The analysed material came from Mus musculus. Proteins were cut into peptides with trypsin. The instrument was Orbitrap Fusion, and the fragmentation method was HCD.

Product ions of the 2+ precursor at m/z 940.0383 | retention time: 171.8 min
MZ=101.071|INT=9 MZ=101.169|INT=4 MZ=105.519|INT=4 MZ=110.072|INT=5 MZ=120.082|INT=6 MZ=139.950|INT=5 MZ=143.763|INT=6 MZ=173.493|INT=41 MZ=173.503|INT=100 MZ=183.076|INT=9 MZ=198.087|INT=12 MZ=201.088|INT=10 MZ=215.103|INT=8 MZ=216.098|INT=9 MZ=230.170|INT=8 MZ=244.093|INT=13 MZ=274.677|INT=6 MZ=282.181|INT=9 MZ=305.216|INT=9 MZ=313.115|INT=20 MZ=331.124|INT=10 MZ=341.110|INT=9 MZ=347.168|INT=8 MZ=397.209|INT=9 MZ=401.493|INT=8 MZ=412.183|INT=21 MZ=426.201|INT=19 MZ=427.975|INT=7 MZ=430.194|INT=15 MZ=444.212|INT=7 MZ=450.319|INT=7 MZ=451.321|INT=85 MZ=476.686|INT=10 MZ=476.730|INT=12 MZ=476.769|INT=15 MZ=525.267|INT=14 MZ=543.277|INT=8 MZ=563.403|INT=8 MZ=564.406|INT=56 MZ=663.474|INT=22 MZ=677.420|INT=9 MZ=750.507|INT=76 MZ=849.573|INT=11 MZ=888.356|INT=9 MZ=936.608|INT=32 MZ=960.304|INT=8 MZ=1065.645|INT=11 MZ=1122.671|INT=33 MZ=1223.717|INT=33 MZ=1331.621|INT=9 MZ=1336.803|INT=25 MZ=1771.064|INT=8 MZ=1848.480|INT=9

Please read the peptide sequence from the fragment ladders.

Given a precursor m/z of 940.0383 and a charge of 2+, the neutral mass equals 1878.062 Da.

Beginning at water plus a proton (19.018), read the y ions from the C-terminus:
y1 451.321: +432.303 = K(+304.21)
y2 564.406: +113.085 = L/I
y3 663.474: +99.068 = V
y4 750.507: +87.033 = S
y5 849.573: +99.066 = V
y6 936.608: +87.035 = S
y7 1065.645: +129.037 = E
y8 1122.671: +57.026 = G
y9 1223.717: +101.046 = T
y10 1336.803: +113.086 = L/I
Last y ion to whole peptide (MH+): 542.27 = a stretch of undetermined residues

b series, read from the N-terminus, beginning at a proton (1.007):
b2 215.103: +214.096 = a mass that would fit D + V
b4 430.194: +215.091 = a mass that would fit N + T, or Q + S
b5 543.277: +113.083 = L/I

The steps fix (214.096 Da)(215.091 Da)LLTGESVSVLK[+304.2071], where a mass stands for residues that they leave open. I and L are not distinguished.

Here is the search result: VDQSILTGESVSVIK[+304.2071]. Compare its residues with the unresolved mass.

214.096: VD, 214.095 by calculation
215.091: QS, 215.091 by calculation
Its calculated mass is 1878.063 Da, and the precursor gives 1878.062.

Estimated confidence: 0.99
Labelled peaks:
Imm-Q	101.07
internal-QS-H2O	198.09
b2	215.10
internal-QS	216.10
internal-DQ	244.09
cleaved tag	305.22
internal-DQS-H2O	313.12
internal-DQS	331.12
b4-H2O	412.18
b4	430.19
internal-DQSI	444.21
y1	451.32
b5-H2O	525.27
b5	543.28
y2	564.41
y3	663.47
y4	750.51
y5	849.57
y6	936.61
y7	1065.65
y8	1122.67
y9	1223.72
y10	1336.80